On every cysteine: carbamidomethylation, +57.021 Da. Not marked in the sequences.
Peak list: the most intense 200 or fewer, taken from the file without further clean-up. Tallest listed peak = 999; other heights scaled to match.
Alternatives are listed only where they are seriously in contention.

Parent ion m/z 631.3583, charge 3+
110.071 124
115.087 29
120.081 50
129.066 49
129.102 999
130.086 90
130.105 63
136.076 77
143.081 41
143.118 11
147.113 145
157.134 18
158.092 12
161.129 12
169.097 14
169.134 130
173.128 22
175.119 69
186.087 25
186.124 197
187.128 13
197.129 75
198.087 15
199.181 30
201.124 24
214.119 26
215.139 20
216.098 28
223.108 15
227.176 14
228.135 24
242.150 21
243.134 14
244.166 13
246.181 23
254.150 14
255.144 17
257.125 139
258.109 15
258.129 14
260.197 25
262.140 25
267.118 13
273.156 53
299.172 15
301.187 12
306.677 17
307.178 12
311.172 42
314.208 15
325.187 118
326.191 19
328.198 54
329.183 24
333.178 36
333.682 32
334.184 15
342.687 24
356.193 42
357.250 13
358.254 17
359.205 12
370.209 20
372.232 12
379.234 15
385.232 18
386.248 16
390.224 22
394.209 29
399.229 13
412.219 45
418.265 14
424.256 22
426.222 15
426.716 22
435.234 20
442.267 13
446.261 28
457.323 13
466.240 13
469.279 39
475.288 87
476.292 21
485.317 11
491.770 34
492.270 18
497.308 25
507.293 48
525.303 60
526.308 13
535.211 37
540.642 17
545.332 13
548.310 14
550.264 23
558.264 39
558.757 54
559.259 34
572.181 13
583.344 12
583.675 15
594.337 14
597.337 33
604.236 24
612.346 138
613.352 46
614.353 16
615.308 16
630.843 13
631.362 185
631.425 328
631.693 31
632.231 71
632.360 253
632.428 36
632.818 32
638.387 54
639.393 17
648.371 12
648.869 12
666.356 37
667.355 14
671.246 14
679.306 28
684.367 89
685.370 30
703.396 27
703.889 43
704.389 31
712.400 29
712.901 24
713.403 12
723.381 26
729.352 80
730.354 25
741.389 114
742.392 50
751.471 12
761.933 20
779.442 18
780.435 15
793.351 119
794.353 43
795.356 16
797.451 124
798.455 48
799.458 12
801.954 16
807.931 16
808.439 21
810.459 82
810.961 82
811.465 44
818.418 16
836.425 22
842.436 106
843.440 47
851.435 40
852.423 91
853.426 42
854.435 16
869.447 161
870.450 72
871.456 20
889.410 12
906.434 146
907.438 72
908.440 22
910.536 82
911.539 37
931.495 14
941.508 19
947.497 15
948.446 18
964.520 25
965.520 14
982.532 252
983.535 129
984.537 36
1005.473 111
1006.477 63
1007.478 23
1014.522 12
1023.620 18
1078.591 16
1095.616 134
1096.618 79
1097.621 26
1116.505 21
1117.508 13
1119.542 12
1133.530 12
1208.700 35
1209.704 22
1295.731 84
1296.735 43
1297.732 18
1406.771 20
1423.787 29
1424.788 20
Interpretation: SGKPVQSLIIQEHGGTLK
Est. probability: 0.99
Modifications: none
Elemental formula: C83H142N24O26
Theoretical neutral mass: 1891.0527 Da
Matched intensity: 64%
Bond coverage: 15 of 17
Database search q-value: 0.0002
Explained peaks:
147.113 y(1)
260.197 y(2)
418.265 y(4)
475.288 y(5)
612.346 y(6)
306.677 y(6)^2
741.389 y(7)
869.447 y(8)
982.532 y(9)
491.770 y(9)^2
1095.616 y(10)
548.310 y(10)^2
1208.700 y(11)
1295.731 y(12)
648.371 y(12)^2
1423.787 y(13)
712.400 y(13)^2
761.933 y(14)^2
810.459 y(15)^2
540.642 y(15)^3
583.344 y(16)^3
273.156 b(3)
370.209 b(4)
469.279 b(5)
597.337 b(6)
299.172 b(6)^2
684.367 b(7)
342.687 b(7)^2
797.451 b(8)
399.229 b(8)^2
910.536 b(9)
1023.620 b(10)
129.102 y(1)-H2O
130.086 y(1)-NH3
201.124 y(4)-NH3^2
594.337 y(6)-H2O
723.381 y(7)-H2O
851.435 y(8)-H2O
852.423 y(8)-NH3
426.222 y(8)-H2O^2
426.716 y(8)-NH3^2
964.520 y(9)-H2O
1078.591 y(10)-NH3
1406.771 y(13)-NH3
703.396 y(13)-H2O^2
703.889 y(13)-NH3^2
801.954 y(15)-NH3^2
255.144 b(3)-H2O
666.356 b(7)-H2O
779.442 b(8)-H2O
390.224 b(8)-H2O^2
807.931 b(16)-H2O^2
631.362 p^3
169.134 internal PV-CO
186.124 internal GK
197.129 internal PV
198.087 internal QS-H2O
199.181 internal LI-CO
215.139 internal TL
216.098 internal QS
227.176 internal LI
228.135 internal VQ
242.150 internal IQ
258.109 internal QE
311.172 internal QSL-H2O
314.208 internal SLI
325.187 internal PVQ
329.183 internal QSL
412.219 internal PVQS
442.267 internal QSLI
525.303 internal PVQSL
638.387 internal PVQSLI
110.071 imm(H)
130.105 y(1)-H2O isotope
187.128 internal GK isotope
307.178 y(6)^2 isotope
326.191 internal PVQ isotope
476.292 y(5) isotope
492.270 y(9)^2 isotope
526.308 internal PVQSL isotope
583.675 y(16)^3 isotope
613.352 y(6) isotope
614.353 y(6) 2nd isotope
631.693 p^3 isotope
639.393 internal PVQSLI isotope
648.869 y(12)^2 isotope
667.355 b(7)-H2O isotope
685.370 b(7) isotope
704.389 y(13)-NH3^2 isotope
712.901 y(13)^2 isotope
713.403 y(13)^2 2nd isotope
742.392 y(7) isotope
798.455 b(8) isotope
799.458 b(8) 2nd isotope
808.439 b(16)-H2O^2 isotope
810.961 y(15)^2 isotope
811.465 y(15)^2 2nd isotope
853.426 y(8)-NH3 isotope
854.435 y(8)-NH3 2nd isotope
870.450 y(8) isotope
871.456 y(8) 2nd isotope
911.539 b(9) isotope
965.520 y(9)-H2O isotope
983.535 y(9) isotope
984.537 y(9) 2nd isotope
1096.618 y(10) isotope
1097.621 y(10) 2nd isotope
1209.704 y(11) isotope
1296.735 y(12) isotope
1297.732 y(12) 2nd isotope
1424.788 y(13) isotope

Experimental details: Proteins were cut into peptides with trypsin. Precursors were fragmented using HCD; instrument: Orbitrap Exploris 480.